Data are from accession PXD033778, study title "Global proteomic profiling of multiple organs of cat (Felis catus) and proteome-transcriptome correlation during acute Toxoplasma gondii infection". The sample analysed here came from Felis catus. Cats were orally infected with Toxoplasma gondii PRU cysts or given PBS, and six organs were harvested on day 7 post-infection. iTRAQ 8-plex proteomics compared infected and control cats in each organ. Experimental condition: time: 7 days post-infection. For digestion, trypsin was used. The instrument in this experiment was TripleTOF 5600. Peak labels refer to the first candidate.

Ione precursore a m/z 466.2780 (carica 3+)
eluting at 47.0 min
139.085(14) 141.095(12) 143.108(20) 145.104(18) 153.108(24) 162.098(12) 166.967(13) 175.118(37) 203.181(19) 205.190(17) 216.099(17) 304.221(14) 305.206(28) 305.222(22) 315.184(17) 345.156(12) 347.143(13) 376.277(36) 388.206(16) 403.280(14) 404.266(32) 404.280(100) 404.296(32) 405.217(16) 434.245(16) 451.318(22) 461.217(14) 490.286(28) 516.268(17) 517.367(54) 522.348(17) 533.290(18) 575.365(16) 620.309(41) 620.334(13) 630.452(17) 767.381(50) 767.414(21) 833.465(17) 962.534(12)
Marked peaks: 175.118 = y1, 533.290 = y4, 620.309 = y5, 767.381 = y6, 404.280 = b1, 517.367 = b2, 630.452 = b3, 388.206 = y3-NH3, 516.268 = y4-NH3
Rank 1: [+304.2054]-VLIFSQMVR
Reliability: 99%
PTMs: an iTRAQ 8-plex tag on the N-terminus | Formula: C57[13C]7H109N16[15N]O15S | Calculated monoisotopic mass: 1395.8215 Da | Matched intensity: 38% | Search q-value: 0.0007 | Neutral mass: 1395.812 Da | Order not shown by the fragments: Q6-V8